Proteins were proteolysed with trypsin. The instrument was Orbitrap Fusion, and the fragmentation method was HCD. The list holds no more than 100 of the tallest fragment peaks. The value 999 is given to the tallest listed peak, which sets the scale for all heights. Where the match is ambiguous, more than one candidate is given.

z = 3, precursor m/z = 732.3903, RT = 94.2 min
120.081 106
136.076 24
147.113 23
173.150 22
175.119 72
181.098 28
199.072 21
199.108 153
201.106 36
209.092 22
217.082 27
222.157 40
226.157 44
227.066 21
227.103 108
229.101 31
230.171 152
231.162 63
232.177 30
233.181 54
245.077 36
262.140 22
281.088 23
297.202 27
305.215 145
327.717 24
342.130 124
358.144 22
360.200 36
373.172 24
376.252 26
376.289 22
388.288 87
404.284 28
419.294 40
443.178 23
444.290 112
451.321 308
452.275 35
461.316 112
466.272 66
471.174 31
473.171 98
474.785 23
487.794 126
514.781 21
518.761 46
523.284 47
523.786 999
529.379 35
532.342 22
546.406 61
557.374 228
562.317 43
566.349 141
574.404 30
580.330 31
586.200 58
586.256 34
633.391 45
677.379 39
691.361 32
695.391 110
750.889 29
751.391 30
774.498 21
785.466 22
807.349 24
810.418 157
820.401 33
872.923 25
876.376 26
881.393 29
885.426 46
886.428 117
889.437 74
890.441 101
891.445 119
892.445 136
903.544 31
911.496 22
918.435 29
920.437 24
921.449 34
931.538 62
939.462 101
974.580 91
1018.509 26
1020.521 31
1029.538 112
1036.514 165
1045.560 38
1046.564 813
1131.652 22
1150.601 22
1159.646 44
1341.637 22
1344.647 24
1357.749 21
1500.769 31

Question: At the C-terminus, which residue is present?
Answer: Lysine (K).

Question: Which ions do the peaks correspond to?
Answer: 451.32: y1; 566.35: y2; 695.39: y3; 810.42: y4; 939.46: y5; 1036.51: y6; 518.76: y6^2; 461.32: b1; 231.16: b1^2; 574.40: b2; 931.54: b5; 466.27: b5^2; 1046.56: b6; 523.79: b6^2; 1159.65: b7; 580.33: b7^2; 1500.77: b10; 750.89: b10^2; 872.92: b12^2; 677.38: y3-H2O; 921.45: y5-H2O; 1018.51: y6-H2O; 557.37: b2-NH3; 327.72: b3-NH3^2; 785.47: b4-NH3; 1029.54: b6-NH3; 514.78: b6-H2O^2; 546.41: a2; 903.54: a5; 1131.65: a7; 199.11: int. PE-CO; 201.11: int. PM-CO; 209.09: int. PE-H2O; 217.08: int. ED-CO; 227.07: int. ED-H2O; 227.10: int. PE; 229.10: int. PM; 245.08: int. ED; 342.13: int. PED; 358.14: int. PME; 471.17: int. PEDE; 473.17: int. PMED; 586.20: int. PEDED; 586.26: int. PMEDI; 305.22: cleaved tag; 751.39: b10^2 iso1

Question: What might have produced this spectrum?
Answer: (+304.21)-RIPMEDIPEDEDK(+304.21)
Certainty: high, 99%
Probably co-isolated: (+304.21)-AADEEAFEDNSEEYIR (3+), giving 175.12: y1; 562.32: b3; 691.36: b4; 820.40: b5; 891.45: b6